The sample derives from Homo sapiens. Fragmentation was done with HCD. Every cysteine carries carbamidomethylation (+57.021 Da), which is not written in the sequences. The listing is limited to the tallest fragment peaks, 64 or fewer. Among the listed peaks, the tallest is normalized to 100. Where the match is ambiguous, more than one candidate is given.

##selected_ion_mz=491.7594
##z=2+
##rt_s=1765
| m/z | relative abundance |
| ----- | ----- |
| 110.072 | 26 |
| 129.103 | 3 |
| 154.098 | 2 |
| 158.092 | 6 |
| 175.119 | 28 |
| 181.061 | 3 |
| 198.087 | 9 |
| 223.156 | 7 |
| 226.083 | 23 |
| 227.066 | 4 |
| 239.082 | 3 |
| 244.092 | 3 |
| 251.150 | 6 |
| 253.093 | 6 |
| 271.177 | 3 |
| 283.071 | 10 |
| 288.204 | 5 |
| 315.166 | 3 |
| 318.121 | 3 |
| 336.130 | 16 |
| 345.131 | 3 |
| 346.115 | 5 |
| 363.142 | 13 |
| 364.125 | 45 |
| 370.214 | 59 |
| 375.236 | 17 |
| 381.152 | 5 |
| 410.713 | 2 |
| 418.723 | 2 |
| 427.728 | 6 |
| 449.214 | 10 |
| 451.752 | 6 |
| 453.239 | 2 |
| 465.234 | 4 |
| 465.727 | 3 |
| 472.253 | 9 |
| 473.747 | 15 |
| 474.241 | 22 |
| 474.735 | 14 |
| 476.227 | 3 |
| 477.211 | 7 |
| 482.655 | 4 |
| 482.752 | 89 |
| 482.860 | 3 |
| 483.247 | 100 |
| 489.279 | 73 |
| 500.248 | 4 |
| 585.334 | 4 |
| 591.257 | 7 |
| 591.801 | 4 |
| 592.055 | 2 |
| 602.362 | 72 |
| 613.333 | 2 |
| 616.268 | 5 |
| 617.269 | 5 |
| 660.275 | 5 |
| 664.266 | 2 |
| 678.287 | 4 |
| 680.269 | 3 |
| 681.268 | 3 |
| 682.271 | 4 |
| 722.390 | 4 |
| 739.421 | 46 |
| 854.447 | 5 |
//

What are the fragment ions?
ion	m/z
y_1	175.119
y_2	288.204
y_3	375.236
y_4	489.279
y_5	602.362
y_6	739.421
y_6^2	370.214
y_7	854.447
y_7^2	427.728
b_2	244.092
b_3	381.152
y_1-NH3	158.092
y_2-NH3	271.177
y_4-NH3	472.253
y_5-NH3	585.334
y_6-NH3	722.390
y_7-H2O^2	418.723
b_2-H2O	226.083
b_2-NH3	227.066
b_3-H2O	363.142
b_3-NH3	364.125
b_4-H2O	476.227
b_4-NH3	477.211
b_5-NH3	591.257
b_6-NH3	678.287
prec-H2O^2	482.752
prec-NH3^2	483.247
int. HL-CO	223.156
int. HL	251.150
int. DH	253.093
int. LNS	315.166
H immonium	110.072

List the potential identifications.
QDHLNSLR
Match probability: 0.99

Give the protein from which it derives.
F-actin-uncapping protein LRRC16A (CARMIL1, Q5VZK9), residues 699 to 706.

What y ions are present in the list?
y1, y2, y3, y4, y5, y6 and y7.

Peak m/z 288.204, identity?
m/z 288.204 represents y_2, namely the last 2 residues (LR), charge 1+.

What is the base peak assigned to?
That's prec-NH3^2 at m/z 483.247, in other words the whole peptide after loss of ammonia.